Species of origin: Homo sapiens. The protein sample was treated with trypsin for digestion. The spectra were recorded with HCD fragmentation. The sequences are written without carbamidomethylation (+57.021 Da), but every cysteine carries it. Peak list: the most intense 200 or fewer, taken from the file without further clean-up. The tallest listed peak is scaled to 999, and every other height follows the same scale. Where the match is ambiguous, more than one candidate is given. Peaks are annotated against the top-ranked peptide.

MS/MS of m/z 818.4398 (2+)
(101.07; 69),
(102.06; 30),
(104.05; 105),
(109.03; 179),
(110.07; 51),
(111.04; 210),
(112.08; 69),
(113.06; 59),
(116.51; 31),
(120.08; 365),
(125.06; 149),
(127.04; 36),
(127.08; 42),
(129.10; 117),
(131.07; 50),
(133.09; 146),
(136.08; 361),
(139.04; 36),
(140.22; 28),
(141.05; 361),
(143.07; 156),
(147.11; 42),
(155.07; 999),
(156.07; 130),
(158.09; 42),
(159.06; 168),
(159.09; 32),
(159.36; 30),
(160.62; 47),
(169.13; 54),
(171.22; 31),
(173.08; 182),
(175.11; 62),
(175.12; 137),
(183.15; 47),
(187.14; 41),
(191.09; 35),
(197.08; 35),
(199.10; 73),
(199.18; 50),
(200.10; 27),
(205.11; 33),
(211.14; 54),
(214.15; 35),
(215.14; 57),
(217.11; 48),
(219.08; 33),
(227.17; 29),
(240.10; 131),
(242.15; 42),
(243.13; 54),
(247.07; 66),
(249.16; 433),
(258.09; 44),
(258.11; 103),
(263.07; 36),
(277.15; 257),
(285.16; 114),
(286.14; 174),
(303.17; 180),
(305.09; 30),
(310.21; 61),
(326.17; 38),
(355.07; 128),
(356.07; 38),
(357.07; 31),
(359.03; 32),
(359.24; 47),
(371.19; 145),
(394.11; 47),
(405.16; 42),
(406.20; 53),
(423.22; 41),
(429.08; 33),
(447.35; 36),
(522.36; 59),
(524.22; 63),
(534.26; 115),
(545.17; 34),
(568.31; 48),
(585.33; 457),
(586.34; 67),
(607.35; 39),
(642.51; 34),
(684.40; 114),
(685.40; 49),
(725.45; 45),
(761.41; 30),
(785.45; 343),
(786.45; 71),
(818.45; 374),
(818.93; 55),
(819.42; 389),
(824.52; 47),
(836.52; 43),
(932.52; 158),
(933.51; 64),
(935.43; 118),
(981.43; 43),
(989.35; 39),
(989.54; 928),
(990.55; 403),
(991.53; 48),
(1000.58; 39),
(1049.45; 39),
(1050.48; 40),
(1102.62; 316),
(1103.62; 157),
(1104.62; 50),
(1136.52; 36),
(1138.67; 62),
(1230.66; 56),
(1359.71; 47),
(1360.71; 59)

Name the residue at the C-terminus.
The residue is arginine (R).

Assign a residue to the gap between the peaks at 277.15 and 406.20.
A gap of 129.05 fits glutamate (E), residue mass 129.04.

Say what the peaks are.
175.12 (y1), 359.24 (y3), 585.33 (y5), 684.40 (y6), 785.45 (y7), 932.52 (y8), 989.54 (y9), 1102.62 (y10), 277.15 (b2), 406.20 (b3), 534.26 (b4), 158.09 (y1-17), 568.31 (y5-17), 249.16 (a2), 371.19 (internal LEQ), 101.07 (imm. Q), 102.06 (imm. E), 120.08 (imm. F), 136.08 (imm. Y), 586.34 (y5 isotope), 685.40 (y6 isotope), 786.45 (y7 isotope), 990.55 (y9 isotope)

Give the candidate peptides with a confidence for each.
YLEQLGFTVPELAR
Posterior probability: 0.99

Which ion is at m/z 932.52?
m/z 932.52: y8, the last 8 residues (FTVPELAR), charge 1+.

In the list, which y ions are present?
y1, y3, y5, y6, y7, y8, y9 and y10.

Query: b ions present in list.
b2, b3 and b4.

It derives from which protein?
Dynein axonemal heavy chain 10 (DNAH10, Q8IVF4), residues 679 to 692.